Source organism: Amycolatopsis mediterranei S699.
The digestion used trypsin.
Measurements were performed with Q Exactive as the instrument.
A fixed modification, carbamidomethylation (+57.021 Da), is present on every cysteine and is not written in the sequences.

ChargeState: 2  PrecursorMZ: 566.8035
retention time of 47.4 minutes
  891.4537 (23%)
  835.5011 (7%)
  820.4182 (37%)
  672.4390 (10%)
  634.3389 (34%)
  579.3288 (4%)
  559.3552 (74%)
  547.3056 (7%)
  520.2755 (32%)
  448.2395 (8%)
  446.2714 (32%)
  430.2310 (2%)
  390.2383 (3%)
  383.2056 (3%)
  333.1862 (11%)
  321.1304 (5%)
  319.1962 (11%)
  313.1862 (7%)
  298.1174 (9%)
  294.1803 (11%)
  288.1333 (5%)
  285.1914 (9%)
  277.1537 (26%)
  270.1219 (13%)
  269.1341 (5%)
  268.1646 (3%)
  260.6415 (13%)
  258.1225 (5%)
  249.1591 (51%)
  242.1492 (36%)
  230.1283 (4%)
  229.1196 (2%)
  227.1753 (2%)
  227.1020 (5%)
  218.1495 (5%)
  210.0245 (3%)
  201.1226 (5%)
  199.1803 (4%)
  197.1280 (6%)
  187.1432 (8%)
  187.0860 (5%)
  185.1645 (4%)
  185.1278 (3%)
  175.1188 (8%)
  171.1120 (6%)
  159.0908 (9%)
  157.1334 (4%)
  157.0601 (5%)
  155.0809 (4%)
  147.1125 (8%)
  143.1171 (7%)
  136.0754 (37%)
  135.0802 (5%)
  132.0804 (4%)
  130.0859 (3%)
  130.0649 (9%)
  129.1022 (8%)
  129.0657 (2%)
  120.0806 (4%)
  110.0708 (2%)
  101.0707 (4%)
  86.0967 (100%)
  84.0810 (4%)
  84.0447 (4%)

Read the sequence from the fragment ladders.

The precursor's neutral mass is 1131.592 Da, given m/z 566.8035 and charge 2+.

y ladder, starting at 19.018 for water plus a proton, read from the C-terminus:
y1 147.1125: +128.0947 = K
y2 218.1495: +71.0370 = A
y3 319.1962: +101.0467 = T
y4 448.2395: +129.0433 = E
y5 547.3056: +99.0661 = V
y6 634.3389: +87.0333 = S
y7 820.4182: +186.0793 = W
y8 891.4537: +71.0355 = A
Last y ion to MH+: 241.15 = a gap (could be L/I + Q, in either order)

Series: b; read from: N-terminus; start: a proton (1.007):
b ion 129.0657: +128.0584 = a gap (could be Q, or A + G, in either order)
b ion 242.1492: +113.0835 = L/I
b ion 313.1862: +71.0370 = A

Partial sequence: [gap 128.0584]LAWSVETAK. Read L as L or I.

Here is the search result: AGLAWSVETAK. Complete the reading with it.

- AG: calculated 128.059, observed 128.0584
Total: 1131.592 Da calculated, 1131.592 Da from the precursor.

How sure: 99%
Fragment ions:
imm. E-H2O 84.0447
imm. K-NH3 84.0810
imm. L/I 86.0967
a_2 101.0707
b_2 129.0657
y_1-H2O 129.1022
y_1-NH3 130.0859
y_1 147.1125
imm. W 159.0908
y_2-NH3 201.1226
y_2 218.1495
b_3 242.1492
a_4 285.1914
b_4 313.1862
y_3 319.1962
y_4-H2O 430.2310
y_4 448.2395
y_5 547.3056
y_6 634.3389
y_7 820.4182
y_8 891.4537